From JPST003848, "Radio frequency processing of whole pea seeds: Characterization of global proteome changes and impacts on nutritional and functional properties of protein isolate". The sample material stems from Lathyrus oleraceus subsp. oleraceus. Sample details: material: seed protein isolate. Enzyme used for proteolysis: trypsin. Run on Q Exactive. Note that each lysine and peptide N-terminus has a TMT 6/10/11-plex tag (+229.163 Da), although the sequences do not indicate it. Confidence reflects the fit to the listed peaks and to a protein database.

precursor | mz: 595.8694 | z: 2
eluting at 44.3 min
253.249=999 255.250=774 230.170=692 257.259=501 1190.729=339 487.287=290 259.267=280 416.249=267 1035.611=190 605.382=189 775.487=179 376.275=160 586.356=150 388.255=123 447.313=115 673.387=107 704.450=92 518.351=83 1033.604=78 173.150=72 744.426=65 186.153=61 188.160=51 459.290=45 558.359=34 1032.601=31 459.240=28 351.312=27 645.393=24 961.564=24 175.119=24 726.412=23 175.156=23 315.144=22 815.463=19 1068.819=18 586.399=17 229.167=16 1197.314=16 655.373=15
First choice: WAVSAAK
Certainty: confident, 99%
Modified residues: only the fixed ones; Molecular formula: C50[13C]8H93N11[15N]2O13; Precursor error: +1.5 ppm; Intensity explained: 46%; Cleavages seen: 6 of 6; Protein match: Gfo/Idh/MocA-like oxidoreductase N-terminal domain-containing protein (KIW84_012615, A0A9D5GWY1); Protein positions: 87-93
Peak labels: 376.28 is y1 | 447.31 is y2 | 518.35 is y3 | 605.38 is y4 | 704.45 is y5 | 775.49 is y6 | 416.25 is b1 | 487.29 is b2 | 586.36 is b3 | 673.39 is b4 | 744.43 is b5 | 815.46 is b6 | 655.37 is b4-H2O | 726.41 is b5-H2O | 459.29 is a2 | 558.36 is a3 | 645.39 is a4 | 1190.73 is precursor | 230.17 is tag ion